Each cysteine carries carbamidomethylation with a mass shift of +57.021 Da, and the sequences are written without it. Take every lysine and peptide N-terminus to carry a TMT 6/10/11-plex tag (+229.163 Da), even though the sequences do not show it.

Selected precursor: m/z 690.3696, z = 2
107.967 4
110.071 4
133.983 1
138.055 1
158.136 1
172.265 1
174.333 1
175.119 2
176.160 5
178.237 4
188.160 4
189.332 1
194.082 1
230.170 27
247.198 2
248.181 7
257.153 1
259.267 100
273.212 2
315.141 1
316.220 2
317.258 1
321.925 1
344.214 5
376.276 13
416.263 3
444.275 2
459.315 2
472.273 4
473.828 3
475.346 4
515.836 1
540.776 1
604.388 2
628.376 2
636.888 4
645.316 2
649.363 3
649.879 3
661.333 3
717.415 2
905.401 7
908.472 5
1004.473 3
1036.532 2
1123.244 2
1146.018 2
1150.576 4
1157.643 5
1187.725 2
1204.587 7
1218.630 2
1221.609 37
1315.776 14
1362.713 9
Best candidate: NQGCSEVK
Probability correct: 0.90
Modified residues: only the fixed ones
Elemental formula: C51[13C]8H100N14[15N]2O19S
Theoretical neutral mass: 1378.7280 Da
Mass error: -2.5 ppm
Species: Bacillus subtilis
Residues whose order the peaks leave open: G3-S5
Marked peaks:
230.17: intact tag
316.22: a1
344.21: b1
376.28: y1
444.28: a2
472.27: b2
475.35: y2
604.39: y3
905.40: b6
908.47: y6
1004.47: b7
1036.53: y7

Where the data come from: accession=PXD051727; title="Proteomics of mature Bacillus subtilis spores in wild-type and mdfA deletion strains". Source organism: Bacillus subtilis PY79. Protease used: trypsin. Measured on Orbitrap Fusion.